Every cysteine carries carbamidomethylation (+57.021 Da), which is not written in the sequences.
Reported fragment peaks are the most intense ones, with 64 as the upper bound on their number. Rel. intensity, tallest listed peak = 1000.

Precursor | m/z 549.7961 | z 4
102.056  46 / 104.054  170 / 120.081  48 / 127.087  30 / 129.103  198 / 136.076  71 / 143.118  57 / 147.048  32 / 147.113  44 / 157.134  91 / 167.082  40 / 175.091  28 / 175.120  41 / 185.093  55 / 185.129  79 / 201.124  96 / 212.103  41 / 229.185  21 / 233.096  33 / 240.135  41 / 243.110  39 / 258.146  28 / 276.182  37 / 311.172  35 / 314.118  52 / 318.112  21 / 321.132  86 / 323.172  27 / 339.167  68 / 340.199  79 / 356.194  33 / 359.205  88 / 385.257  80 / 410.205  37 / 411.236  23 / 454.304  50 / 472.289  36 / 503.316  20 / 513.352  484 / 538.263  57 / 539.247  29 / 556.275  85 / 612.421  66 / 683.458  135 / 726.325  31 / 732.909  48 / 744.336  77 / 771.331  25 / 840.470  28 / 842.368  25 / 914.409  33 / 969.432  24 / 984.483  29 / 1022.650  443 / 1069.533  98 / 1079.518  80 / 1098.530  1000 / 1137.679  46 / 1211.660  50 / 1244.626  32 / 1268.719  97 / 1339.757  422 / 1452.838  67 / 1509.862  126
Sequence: QNLAEMGLAMDPNKAVPLRK
Est. probability: 0.99
PTMs: none
Chemical formula: C94H162N28O28S2
Monoisotopic mass: 2195.1555 Da
Error: -0.1 ppm
Share of listed intensity explained: 55%
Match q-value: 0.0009
Organism: Mus musculus
Residues whose order the peaks leave open: Q1-N2, A4-E5, P12-K14, P17-R19
Assigned peaks:
513.352 y4
1022.650 y9
1339.757 y12
129.103 y1-18
104.054 imm. M
683.458 y6
1509.862 y14
1268.719 y11
157.134 int(LA-28)
556.275 b5
185.129 int(LA)
340.199 int(PNK)
744.336 b7
339.167 b3-17
1452.838 y13
612.421 y5
538.263 b5-18
102.056 imm. E
1137.679 y10
147.113 y1
212.103 int(PN)
243.110 b2
410.205 b4-17
356.194 b3
726.325 b7-18
539.247 b5-17
411.236 int(PNKA)
318.112 int(EMG)
503.316 y9-17(2+)

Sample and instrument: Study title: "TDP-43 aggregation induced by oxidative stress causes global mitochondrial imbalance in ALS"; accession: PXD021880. This sample is of Mus musculus origin. Protease for the digest: trypsin. Spectrometer: Q Exactive HF. Peaks come from MaxQuant's processed lists, in which most multiply charged fragments are given as 1+.